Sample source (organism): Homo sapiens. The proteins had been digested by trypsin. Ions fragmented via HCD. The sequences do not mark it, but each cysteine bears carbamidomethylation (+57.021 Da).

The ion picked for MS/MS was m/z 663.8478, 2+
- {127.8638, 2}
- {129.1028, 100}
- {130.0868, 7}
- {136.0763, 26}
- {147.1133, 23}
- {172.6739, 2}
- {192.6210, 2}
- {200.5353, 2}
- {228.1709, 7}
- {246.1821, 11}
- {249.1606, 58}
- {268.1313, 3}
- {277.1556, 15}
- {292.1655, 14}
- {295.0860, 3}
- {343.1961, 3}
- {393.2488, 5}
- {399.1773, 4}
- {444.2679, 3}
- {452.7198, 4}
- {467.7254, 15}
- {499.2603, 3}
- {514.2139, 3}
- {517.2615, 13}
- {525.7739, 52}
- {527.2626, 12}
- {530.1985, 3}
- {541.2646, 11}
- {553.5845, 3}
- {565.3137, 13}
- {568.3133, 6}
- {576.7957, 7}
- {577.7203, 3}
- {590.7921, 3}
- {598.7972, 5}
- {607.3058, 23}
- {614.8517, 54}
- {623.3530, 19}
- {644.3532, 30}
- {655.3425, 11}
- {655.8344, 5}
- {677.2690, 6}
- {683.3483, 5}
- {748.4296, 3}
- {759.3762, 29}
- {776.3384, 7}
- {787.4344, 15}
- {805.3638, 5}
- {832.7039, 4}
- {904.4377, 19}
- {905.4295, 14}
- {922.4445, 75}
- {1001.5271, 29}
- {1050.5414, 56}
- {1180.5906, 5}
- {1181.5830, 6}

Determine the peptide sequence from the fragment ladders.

From precursor m/z 663.8478 and charge 2+, the neutral mass comes to 1325.681 Da.

y fragments, read from the C-terminus, starting with one water and one proton (19.018):
y1 147.1133: +128.0955 = K
y2 246.1821: +99.0688 = V
y3 393.2488: +147.0667 = F
y5 644.3532: +251.1044 = a gap consistent with H + N
y6 759.3762: +115.0230 = D
y7 922.4445: +163.0683 = Y
y8 1050.5414: +128.0969 = K
Whole peptide (MH+) minus the last y ion: 276.15 = a gap consistent with L/I + Y

b series from the N-terminal end, starting value H+ (1.007):
b2 277.1556: +276.1483 = a gap consistent with L/I + Y
b4 568.3133: +291.1577 = a gap consistent with K + Y
b5 683.3483: +115.0350 = D
b? 1180.5906: +497.2423 = a stretch of undetermined residues
How far from the last b ion to MH+ minus water? 128.09 = K

Sequence with mass gaps: {276.1483}KYD{251.1044}FVK.

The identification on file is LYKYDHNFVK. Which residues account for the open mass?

LY accounts for the 276.1483 gap (calc. 276.147).
HN accounts for the 251.1044 gap (calc. 251.102).
Total: 1325.677 Da calculated, 1325.681 Da from the precursor.

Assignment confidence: confident
Peak identities: 129.1028 [y1-18], 130.0868 [y1-17], 136.0763 [immonium Y], 147.1133 [y1], 228.1709 [y2-18], 246.1821 [y2], 249.1606 [a2], 277.1556 [b2], 292.1655 [YK internal], 393.2488 [y3], 399.1773 [HNF internal], 452.7198 [y7-18^2], 467.7254 [b7^2], 517.2615 [y8-17^2], 525.7739 [y8^2], 530.1985 [YDHN internal], 541.2646 [b8^2], 568.3133 [b4], 590.7921 [b9^2], 598.7972 [y9-17^2], 607.3058 [y9^2], 644.3532 [y5], 655.3425 [a5], 683.3483 [b5], 759.3762 [y6], 904.4377 [y7-18], 922.4445 [y7], 1050.5414 [y8], 1180.5906 [b9]